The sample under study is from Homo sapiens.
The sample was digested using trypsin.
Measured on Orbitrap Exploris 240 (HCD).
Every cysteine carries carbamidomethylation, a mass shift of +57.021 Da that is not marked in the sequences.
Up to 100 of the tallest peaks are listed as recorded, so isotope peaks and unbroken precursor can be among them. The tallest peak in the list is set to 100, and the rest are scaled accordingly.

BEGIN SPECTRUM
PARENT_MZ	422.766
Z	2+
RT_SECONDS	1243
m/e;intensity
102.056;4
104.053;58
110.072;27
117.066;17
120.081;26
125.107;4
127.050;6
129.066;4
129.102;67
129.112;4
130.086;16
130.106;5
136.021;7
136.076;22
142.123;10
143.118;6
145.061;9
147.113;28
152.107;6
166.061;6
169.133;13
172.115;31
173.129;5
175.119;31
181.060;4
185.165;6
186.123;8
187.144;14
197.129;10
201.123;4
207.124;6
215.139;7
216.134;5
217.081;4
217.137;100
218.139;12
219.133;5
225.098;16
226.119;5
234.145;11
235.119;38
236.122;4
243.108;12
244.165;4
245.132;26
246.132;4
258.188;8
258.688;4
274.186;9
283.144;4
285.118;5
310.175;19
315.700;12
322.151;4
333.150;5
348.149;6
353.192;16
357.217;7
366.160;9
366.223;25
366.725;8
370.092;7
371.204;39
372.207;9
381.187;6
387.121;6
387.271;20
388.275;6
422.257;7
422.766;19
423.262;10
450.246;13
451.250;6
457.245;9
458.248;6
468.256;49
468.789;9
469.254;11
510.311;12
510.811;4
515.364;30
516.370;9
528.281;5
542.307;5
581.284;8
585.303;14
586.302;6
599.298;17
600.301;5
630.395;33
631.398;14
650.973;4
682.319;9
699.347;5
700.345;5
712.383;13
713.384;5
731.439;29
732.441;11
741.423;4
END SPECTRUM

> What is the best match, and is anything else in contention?
LTDKIVR, confident

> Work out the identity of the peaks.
[(129.112, "immonium R"), (175.119, "y1"), (187.144, "a2"), (197.129, "b2-H2O"), (215.139, "b2"), (258.188, "y4 2+"), (258.688, "y4 2+ isotope"), (274.186, "y2"), (315.700, "y5 2+"), (357.217, "y6-H2O 2+"), (366.223, "y6 2+"), (366.725, "y6 2+ isotope"), (387.271, "y3"), (388.275, "y3 isotope"), (422.766, "p 2+"), (515.364, "y4"), (516.370, "y4 isotope"), (630.395, "y5"), (631.398, "y5 isotope"), (731.439, "y6"), (732.441, "y6 isotope")]